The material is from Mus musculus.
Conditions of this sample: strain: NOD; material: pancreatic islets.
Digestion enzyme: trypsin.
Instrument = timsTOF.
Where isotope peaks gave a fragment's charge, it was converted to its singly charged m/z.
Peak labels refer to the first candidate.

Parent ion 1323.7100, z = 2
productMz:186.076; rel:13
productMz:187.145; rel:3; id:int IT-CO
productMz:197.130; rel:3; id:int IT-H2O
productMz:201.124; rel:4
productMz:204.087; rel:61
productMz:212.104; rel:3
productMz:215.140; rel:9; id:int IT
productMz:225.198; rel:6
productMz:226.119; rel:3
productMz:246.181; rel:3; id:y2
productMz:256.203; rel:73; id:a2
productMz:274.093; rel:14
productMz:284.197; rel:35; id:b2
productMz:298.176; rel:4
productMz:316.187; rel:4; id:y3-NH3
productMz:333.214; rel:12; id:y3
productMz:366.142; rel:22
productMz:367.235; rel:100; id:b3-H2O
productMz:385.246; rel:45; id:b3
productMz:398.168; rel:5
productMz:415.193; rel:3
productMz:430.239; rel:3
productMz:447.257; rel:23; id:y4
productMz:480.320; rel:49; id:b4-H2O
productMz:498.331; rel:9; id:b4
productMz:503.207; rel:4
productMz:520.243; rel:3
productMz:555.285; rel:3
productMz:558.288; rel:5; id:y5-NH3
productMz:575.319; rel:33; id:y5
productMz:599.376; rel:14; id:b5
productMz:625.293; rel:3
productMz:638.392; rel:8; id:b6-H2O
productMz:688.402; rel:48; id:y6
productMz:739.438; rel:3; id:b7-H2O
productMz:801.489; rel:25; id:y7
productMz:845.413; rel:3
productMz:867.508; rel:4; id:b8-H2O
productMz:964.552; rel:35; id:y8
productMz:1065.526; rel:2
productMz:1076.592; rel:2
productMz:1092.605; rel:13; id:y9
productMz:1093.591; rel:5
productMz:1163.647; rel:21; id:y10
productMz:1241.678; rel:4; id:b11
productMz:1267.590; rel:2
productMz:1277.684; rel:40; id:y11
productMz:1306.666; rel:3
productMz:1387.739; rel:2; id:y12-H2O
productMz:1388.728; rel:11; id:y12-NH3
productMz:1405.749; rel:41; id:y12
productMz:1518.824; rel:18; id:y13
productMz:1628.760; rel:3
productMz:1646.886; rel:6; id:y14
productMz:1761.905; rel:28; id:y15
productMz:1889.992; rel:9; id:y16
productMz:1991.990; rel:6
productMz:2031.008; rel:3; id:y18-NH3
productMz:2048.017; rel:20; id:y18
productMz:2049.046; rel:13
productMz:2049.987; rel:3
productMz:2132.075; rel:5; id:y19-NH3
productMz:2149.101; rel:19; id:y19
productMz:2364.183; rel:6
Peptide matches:
1. [Carbamidomethyl]-IITITGTQDQIQNAQYLLQNSVK [leaning]
Neutral mass: 2645.405 Da